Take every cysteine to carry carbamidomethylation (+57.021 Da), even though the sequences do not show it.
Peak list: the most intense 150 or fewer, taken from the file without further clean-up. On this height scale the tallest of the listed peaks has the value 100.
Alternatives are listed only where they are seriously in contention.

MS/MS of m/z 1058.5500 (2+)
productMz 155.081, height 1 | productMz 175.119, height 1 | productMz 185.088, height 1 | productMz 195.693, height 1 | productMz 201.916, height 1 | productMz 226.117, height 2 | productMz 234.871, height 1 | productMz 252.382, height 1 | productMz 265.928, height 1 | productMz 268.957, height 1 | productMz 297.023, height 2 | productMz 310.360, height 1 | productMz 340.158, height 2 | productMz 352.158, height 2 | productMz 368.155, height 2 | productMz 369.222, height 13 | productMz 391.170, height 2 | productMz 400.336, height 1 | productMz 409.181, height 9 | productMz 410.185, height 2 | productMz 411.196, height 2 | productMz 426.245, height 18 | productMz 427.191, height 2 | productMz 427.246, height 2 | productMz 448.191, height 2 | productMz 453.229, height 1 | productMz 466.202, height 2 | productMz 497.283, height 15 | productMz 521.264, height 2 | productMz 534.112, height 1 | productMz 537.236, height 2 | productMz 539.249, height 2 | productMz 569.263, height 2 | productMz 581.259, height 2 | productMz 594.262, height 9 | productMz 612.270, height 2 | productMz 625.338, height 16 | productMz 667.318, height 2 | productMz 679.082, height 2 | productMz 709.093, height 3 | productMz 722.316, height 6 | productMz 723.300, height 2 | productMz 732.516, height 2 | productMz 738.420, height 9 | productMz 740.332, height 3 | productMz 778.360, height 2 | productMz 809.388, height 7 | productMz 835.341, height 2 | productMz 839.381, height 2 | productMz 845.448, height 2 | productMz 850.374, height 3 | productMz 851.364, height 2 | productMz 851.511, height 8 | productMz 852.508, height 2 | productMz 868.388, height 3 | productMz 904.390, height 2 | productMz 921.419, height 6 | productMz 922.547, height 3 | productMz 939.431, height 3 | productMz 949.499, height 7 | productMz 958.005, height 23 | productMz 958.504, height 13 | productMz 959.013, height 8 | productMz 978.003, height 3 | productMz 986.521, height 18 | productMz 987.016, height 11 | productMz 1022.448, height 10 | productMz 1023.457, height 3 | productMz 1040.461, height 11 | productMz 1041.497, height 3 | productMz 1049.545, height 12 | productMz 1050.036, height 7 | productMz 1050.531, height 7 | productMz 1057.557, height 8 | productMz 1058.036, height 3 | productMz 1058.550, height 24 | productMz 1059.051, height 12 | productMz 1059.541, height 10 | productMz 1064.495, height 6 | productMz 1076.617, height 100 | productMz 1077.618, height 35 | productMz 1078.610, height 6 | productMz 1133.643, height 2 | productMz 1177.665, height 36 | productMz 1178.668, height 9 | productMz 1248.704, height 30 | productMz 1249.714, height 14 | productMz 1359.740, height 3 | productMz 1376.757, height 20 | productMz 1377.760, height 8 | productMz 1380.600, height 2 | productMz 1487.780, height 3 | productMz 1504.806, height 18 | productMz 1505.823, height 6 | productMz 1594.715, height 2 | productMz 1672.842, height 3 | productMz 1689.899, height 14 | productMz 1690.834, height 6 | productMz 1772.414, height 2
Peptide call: GSGPGAGQQQATPGALLQAGPPR, 90%
Mods: none | Theoretical neutral mass: 2115.0821 Da | Explained intensity: 83% | Bonds covered: 16 of 22 | Source protein: U5 small nuclear ribonucleoprotein 40 kDa protein (SNRNP40, Q96DI7) | Protein positions: 29-51 | Order not shown by the fragments: G1-S2, P4-A6, G7-Q8, P13-G14
Fragment assignments:
175.119	y1
369.222	y3
426.245	y4
497.283	y5
625.338	y6
738.420	y7
851.511	y8
922.547	y9
1076.617	y11
1177.665	y12
1248.704	y13
1376.757	y14
1504.806	y15
1689.899	y17
845.448	y17++
958.005	y20++
986.521	y21++
427.191	b6
612.270	b8
740.332	b9
868.388	b10
939.431	b11
1040.461	b12
1690.834	b19
1359.740	y14-NH3
1487.780	y15-NH3
949.499	y20-NH3++
978.003	y21-NH3++
409.181	b6-H2O
466.202	b7-H2O
594.262	b8-H2O
722.316	b9-H2O
723.300	b9-NH3
850.374	b10-H2O
851.364	b10-NH3
921.419	b11-H2O
1022.448	b12-H2O
1672.842	b19-H2O
1049.545	precursor-H2O++
1058.550	precursor++
155.081	int. GP
226.117	int. PGA
411.196	int. PGAGQ
410.185	b6-H2O 13C
427.246	y4 13C
852.508	y8 13C
958.504	y20++ 13C
959.013	y20++ 13C2
987.016	y21++ 13C
1023.457	b12-H2O 13C
1059.051	precursor++ 13C
1077.618	y11 13C
1178.668	y12 13C
1249.714	y13 13C
1377.760	y14 13C

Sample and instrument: Sampled organism(s): Homo sapiens. For these spectra the fragmentation method was HCD.